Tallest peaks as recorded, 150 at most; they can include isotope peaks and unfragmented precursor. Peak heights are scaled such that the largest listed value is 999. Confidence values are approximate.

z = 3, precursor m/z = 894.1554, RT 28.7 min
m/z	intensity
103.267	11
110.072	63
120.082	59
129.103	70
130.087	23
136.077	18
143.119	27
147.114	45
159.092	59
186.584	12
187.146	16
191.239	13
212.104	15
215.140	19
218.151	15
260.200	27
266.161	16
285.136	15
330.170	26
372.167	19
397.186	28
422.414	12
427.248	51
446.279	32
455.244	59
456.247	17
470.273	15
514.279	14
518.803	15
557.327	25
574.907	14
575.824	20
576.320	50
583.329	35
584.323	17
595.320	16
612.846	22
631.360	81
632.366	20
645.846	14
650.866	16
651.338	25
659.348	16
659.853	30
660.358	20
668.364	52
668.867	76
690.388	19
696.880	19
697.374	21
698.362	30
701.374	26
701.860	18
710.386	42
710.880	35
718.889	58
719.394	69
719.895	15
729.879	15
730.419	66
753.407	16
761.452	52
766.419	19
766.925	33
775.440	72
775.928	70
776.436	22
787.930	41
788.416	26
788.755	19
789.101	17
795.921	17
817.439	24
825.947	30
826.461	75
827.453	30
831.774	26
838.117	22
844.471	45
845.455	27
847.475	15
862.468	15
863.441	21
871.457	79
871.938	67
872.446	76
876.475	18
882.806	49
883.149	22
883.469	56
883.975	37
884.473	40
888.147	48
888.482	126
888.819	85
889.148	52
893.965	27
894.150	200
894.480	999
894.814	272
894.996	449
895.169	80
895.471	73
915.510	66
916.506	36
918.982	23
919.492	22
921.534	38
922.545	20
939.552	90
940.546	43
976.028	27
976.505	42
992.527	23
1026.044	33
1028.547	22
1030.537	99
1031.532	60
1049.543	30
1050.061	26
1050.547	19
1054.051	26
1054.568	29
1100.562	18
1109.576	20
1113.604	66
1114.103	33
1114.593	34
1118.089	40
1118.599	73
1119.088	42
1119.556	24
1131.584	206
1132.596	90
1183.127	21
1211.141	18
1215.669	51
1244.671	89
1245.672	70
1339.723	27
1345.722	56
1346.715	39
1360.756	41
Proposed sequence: GIFHKDKLPNGQTLTDANVGQWIK
Probability: 99%
Formula: C121H190N34O35 | Theoretical neutral mass: 2679.4133 Da | Protein: Cytochrome C oxidase, cbb3-type, subunit III (DEACI_0717, A0A8S0W1X0) | Observed mass: 2679.444 Da | Residues whose order the peaks leave open: G1-H4, G11-Q12
Explained peaks:
- y10, 1131.58
- precursor^3+, 894.15
- precursor-NH3^3+, 888.48
- y9, 1030.54
- y10 iso1, 1132.60
- b8, 939.55
- y11, 1244.67
- precursor-NH3^3+ iso1, 888.82
- y5, 631.36
- y16^2+, 871.46
- b12^2+ iso1, 668.87
- b7, 826.46
- b21^2+ iso1, 1118.60
- b14^2+, 775.44
- y1-H2O, 129.10
- y11 iso1, 1245.67
- b13^2+ iso1, 719.39
- y20^2+, 1113.60
- y6, 730.42
- y8, 915.51
- H immonium, 110.07
- y9 iso1, 1031.53
- F immonium, 120.08
- b4, 455.24
- W immonium, 159.09
- b13^2+, 718.89
- y12, 1345.72
- b16^2+, 883.47
- precursor-NH3^3+ iso2, 889.15
- b12^2+, 668.36
- a4, 427.25
- precursor-H2O^3+, 888.15
- y7, 844.47
- y1, 147.11
- b13-NH3^2+, 710.39
- b16^2+ iso2, 884.47
- b21^2+, 1118.09
- y12 iso1, 1346.72
- b8-H2O, 921.53
- b16^2+ iso1, 883.98
- y8 iso1, 916.51
- b5, 583.33
- y20^2+ iso1, 1114.10
- b14-NH3^2+, 766.93
- y3, 446.28
- b6, 698.36
- b12-NH3^2+, 659.85
- b15^2+, 825.95
- y19^2+, 1049.54
- y7-NH3, 827.45
- int(PNGQ), 397.19
- y2, 260.20
- b18^2+, 976.03
- a2, 143.12
- b20^2+, 1054.05
- int(LTD), 330.17
- b15-NH3^2+, 817.44
- y1-NH3, 130.09
- b17^2+, 918.98
- b17^2+ iso1, 919.49
- b21-NH3^2+, 1109.58
- b8-H2O iso1, 922.55
- b10^2+, 575.82
- b12-NH3^2+ iso1, 660.36
- y5 iso1, 632.37
- int(GQW), 372.17
- int(TL), 215.14
- b14-H2O^2+, 766.42
- b22^2+, 1211.14
- b4 iso1, 456.25
- int(TL-CO), 187.15
- int(HK), 266.16
- b12-H2O^2+, 659.35
- b11-H2O^2+, 595.32
- int(PN), 212.10
- int(FH), 285.14
- b9^2+, 518.80
- b8^2+, 470.27
- b13^2+ iso2, 719.90

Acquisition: Sample organism: Acididesulfobacillus acetoxydans. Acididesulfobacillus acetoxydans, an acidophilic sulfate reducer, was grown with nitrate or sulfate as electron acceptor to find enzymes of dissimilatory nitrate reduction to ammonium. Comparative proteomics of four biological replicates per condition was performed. Conditions of this sample: strain: DSM 29876; material: cells; medium: anoxic basal medium with glycerol and yeast extract; time: mid-exponential phase; treatment: nitrate as electron acceptor (20 mM nitrate). For digestion, trypsin was used. The spectra come from Orbitrap Exploris 480, and fragmentation was by HCD.